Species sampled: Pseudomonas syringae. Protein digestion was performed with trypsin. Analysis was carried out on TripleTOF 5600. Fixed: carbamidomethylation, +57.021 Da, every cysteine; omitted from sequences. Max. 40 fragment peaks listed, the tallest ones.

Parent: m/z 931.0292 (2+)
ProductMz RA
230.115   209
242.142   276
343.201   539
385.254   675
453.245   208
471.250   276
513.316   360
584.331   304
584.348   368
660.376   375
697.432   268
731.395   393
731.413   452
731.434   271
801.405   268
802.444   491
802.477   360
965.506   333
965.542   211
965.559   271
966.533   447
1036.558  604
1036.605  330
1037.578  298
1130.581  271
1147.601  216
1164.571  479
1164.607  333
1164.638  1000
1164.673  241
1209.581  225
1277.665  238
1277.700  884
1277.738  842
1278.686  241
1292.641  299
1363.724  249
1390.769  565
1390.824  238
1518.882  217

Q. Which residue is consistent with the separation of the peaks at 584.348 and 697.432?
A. Between the peaks lies a gap of 113.084, matching leucine or isoleucine (L/I), for which the residue mass is 113.084.

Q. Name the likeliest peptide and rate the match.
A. LQTQLLQAYAAFQPLR (firm)

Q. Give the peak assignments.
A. y11 (1277.700) | y3 (385.254) | y9 (1036.558) | y12 (1390.769) | b3 (343.201) | y7 (802.444) | y6 (731.413) | y5 (660.376) | b5 (584.348) | y4 (513.316) | y8 (965.506) | y10 (1164.607) | b4 (471.250) | b6 (697.432) | y10-NH3 (1147.601) | b4-H2O (453.245)

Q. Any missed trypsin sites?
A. Count: 0.

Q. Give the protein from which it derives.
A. Chorismate mutase (YA0595_18565, A0AAW4E3E0), residues 132 to 147.